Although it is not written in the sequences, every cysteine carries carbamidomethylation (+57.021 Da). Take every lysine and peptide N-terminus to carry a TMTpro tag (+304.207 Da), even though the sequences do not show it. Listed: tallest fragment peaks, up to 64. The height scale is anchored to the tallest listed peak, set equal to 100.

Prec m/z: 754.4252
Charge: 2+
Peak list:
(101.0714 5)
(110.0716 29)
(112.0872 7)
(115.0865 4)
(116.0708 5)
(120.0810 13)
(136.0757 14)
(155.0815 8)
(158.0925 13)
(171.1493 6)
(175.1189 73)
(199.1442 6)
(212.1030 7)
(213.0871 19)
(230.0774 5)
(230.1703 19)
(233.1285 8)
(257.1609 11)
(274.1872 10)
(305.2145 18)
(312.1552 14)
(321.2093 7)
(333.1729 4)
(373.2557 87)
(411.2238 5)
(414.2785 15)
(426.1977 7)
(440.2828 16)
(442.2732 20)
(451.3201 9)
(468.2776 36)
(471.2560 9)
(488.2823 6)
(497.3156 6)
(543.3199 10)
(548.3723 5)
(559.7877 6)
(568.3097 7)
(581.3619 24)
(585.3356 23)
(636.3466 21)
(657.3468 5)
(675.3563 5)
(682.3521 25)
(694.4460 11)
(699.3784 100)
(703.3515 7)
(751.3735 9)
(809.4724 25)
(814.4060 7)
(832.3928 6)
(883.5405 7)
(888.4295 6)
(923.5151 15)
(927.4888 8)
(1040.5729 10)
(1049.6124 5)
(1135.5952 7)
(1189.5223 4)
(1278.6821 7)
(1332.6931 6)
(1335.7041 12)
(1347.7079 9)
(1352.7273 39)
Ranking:
  YLLDNPDVVR 99%
Mods: only the fixed ones | Formula: C62[13C]7H111N15[15N]2O20 | Calculated monoisotopic mass: 1506.8367 Da | Precursor error: -0.6 ppm | Explained intensity: 66% | Bond coverage: 9 of 9 | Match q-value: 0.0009 | Source protein: Electron transfer flavoprotein beta subunit lysine methyltransferase (ETFBKMT, Q8IXQ9) | Position in protein: 106-115 | Stretches of unproven order: none
Annotation: 112.09 -> imm. R-17, 136.08 -> imm. Y, 158.09 -> y1-17, 171.15 -> int VV-28, 175.12 -> y1, 199.14 -> int VV, 212.10 -> int NP, 213.09 -> int PD, 230.08 -> int DN, 257.16 -> y2-17, 274.19 -> y2, 305.21 -> tag ion, 312.16 -> int PDV, 373.26 -> y3, 411.22 -> int PDVV, 426.20 -> int NPDV, 440.28 -> a1, 468.28 -> b1, 471.26 -> y4-17, 488.28 -> y4, 568.31 -> y5-17, 581.36 -> b2, 585.34 -> y5, 682.35 -> y6-17, 694.45 -> b3, 699.38 -> y6, 809.47 -> b4, 814.41 -> y7, 923.52 -> b5, 927.49 -> y8, 1040.57 -> y9, 1135.60 -> b7

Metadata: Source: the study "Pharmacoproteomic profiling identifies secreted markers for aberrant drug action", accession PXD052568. The analysed material came from Homo sapiens. Proteins were subjected to digestion with trypsin.